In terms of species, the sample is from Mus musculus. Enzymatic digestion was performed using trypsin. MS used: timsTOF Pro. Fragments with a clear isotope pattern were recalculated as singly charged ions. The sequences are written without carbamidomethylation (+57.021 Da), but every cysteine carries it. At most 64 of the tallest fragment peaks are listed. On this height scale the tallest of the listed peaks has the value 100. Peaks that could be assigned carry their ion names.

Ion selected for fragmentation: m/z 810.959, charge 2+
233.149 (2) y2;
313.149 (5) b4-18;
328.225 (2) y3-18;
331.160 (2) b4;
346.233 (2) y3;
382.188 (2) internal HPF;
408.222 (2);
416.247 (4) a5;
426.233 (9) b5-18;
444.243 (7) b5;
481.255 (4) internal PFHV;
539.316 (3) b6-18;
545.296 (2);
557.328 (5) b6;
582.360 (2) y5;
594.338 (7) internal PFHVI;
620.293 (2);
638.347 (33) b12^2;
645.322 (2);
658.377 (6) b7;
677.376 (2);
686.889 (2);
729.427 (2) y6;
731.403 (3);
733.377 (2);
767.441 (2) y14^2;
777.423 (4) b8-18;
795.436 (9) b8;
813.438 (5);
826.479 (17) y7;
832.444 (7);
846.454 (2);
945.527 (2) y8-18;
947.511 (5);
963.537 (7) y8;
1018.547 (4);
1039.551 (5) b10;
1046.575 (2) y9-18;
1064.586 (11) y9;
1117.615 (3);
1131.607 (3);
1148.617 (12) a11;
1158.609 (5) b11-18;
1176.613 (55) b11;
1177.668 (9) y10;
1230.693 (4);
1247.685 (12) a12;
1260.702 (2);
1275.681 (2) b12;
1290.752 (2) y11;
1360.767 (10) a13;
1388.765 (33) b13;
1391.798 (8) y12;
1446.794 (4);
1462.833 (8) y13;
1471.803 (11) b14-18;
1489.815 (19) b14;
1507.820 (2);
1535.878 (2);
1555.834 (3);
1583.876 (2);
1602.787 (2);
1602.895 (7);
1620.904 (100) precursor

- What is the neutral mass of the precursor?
  Applying (m/z − 1.00728) × 2 yields 1619.903 Da.

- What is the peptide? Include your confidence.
  SAATLITHPFHVITL
ID confidence: high, 99%

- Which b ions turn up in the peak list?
  b4, b5, b6, b7, b8, b10, b11, b12, b13 and b14.

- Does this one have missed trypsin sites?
  Missed sites: 0.